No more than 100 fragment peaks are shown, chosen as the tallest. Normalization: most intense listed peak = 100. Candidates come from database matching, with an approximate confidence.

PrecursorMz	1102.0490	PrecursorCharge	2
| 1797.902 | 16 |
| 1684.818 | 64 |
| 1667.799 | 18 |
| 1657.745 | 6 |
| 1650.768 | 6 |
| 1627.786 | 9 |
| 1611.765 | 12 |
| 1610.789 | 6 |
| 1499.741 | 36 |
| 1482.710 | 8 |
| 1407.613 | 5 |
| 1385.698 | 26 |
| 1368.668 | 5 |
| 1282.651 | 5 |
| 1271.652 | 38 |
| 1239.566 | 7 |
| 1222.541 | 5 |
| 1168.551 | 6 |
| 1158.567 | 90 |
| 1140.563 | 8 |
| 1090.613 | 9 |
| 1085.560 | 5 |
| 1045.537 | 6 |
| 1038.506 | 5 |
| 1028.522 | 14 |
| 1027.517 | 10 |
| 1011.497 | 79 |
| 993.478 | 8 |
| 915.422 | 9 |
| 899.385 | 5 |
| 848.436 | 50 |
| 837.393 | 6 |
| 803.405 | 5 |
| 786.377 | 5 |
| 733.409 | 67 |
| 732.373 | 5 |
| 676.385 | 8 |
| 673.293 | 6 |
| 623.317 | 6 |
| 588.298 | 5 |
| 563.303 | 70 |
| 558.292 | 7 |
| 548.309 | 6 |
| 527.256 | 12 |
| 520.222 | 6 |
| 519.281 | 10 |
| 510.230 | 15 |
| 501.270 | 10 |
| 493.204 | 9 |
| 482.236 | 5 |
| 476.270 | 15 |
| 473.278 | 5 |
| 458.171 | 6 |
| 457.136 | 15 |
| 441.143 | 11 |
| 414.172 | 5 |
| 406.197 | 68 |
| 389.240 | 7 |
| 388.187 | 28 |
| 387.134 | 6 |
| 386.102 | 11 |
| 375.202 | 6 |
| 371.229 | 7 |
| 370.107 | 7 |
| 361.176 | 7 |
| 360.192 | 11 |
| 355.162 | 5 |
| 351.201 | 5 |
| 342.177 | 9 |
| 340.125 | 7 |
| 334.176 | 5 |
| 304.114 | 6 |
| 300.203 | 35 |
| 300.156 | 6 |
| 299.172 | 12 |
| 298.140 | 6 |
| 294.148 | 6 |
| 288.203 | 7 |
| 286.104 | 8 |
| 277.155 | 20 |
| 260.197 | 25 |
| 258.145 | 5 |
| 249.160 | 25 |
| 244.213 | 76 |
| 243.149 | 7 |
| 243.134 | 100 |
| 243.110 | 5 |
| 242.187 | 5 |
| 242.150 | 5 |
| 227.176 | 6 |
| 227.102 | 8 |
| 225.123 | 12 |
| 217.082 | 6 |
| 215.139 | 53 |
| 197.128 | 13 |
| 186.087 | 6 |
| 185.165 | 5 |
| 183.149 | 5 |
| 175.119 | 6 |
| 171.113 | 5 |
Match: ELYLGQNNLFYDGISSEIK
Estimated confidence: 0.99
Calculated monoisotopic mass: 2202.0845 Da
Explained intensity: 69%
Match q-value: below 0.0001
Protein: Leucine-rich repeat and death domain-containing protein 1 (EHI_024640, C4M0K6)
Protein's organism: Entamoeba histolytica
Neutral mass: 2202.083 Da
Identified fragments: 243.134 b2 | 1158.567 y10 | 1011.497 y9 | 563.303 y5 | 406.197 b3 | 733.409 y7 | 1684.818 y15 | 215.139 a2 | 848.436 y8 | 1271.652 y11 | 1499.741 y13 | 388.187 b3-H2O | 1385.698 y12 | 260.197 y2 | 249.160 int LY-CO | 277.155 int LY | 1667.799 y15-NH3 | 1797.902 y16 | 476.270 y4 | 299.172 int LGQ | 225.123 b2-H2O | 501.270 b4-H2O | 519.281 b4 | 1027.517 b9-H2O | 342.177 int NNL | 915.422 b8-NH3 | 1627.786 y14 | 1140.563 y10-H2O | 676.385 y6 | 1482.710 y13-NH3 | 286.104 int SSE-H2O | 371.229 y3-H2O | 558.292 b5-H2O | 389.240 y3 | 375.202 int NLF | 186.087 int GQ | 1045.537 b9 | 304.114 int SSE | 217.082 int SE | 242.187 y2-H2O | 171.113 int LG | 258.145 int GIS | 414.172 int GQNN | 1368.668 y12-NH3 | 243.110 int QN | 334.176 int YLG

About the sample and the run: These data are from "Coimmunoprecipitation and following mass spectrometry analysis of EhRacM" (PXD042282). The origin of the sample is Entamoeba histolytica HM-1:IMSS. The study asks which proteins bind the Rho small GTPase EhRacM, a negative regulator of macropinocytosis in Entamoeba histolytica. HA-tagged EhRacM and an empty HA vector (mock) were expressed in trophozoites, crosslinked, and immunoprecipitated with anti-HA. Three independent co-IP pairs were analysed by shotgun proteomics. The protease here was trypsin. Acquisition was done on Orbitrap Fusion Lumos.